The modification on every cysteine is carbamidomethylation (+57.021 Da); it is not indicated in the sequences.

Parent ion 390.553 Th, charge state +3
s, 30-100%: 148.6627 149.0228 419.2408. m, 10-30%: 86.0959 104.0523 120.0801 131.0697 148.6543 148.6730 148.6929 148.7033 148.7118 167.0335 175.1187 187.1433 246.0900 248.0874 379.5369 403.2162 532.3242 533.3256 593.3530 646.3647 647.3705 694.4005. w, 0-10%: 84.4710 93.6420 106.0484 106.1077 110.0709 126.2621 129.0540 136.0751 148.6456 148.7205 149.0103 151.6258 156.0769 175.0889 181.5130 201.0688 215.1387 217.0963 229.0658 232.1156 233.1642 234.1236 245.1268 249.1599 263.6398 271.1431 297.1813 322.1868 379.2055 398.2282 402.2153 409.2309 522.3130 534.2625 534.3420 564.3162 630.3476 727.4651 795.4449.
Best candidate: NFLTTAIRPH (0.90)
Modified residues: none; Formula: C53H84N16O14; Monoisotopic mass: 1168.6353 Da; Cleavages seen: 6 of 9; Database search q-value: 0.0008; Protein match: Sterol-4-alpha-carboxylate 3-dehydrogenase, decarboxylating (NSDHL, Q15738); Residues: 192-201; Taxon: Homo sapiens; Precursor neutral mass: 1168.637 Da; Termini: one end was not made by the enzyme
Labelled peaks: 120.0801 = F immonium; 86.0959 = L/I immonium; 593.3530 = y5; 694.4005 = y6; 234.1236 = a2; 522.3130 = y4; 110.0709 = H immonium; 795.4449 = y7; 297.1813 = y5^2; 156.0769 = y1; 398.2282 = y7^2; 409.2309 = y3

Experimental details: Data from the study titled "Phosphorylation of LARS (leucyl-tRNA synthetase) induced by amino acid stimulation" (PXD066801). The sample analysed here came from Homo sapiens. Conditions of this sample: strain: HEK293T; material: cells; genotype: overexpression of FLAG-tagged LARS; extract: anti-FLAG affinity purification, in-gel digest of LARS band. For digestion, trypsin was used. Acquisition instrument: Orbitrap Eclipse.